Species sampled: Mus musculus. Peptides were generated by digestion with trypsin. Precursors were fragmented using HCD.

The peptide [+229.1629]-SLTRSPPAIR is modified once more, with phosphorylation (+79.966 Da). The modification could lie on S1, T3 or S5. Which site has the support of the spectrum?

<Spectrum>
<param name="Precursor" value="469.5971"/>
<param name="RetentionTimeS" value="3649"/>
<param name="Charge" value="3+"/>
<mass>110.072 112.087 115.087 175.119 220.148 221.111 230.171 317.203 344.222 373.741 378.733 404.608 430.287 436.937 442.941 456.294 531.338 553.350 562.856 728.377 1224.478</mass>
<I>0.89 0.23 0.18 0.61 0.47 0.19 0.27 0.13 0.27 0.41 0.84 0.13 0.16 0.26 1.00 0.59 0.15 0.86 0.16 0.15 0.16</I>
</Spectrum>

With the modification on S5 there is a fit to b4^2 at 344.222 and b3 at 531.338; with it on T3 there is not. A modification at S5 accounts for b4^2 at 344.222, b2 at 430.287 and b3 at 531.338, whereas one at S1 does not. The modification is assigned to S5: [+229.1629]-SLTRS[+79.9663]PPAIR.

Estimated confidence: confident, 99%
Fragment annotation: immonium R-NH3 112.087 | y1 175.119 | tag ion 230.171 | b1 317.203 | b4^2 344.222 | b5-H3PO4^2 378.733 | b2 430.287 | prec-H3PO4^3 436.937 | y4 456.294 | b3 531.338 | y5 553.350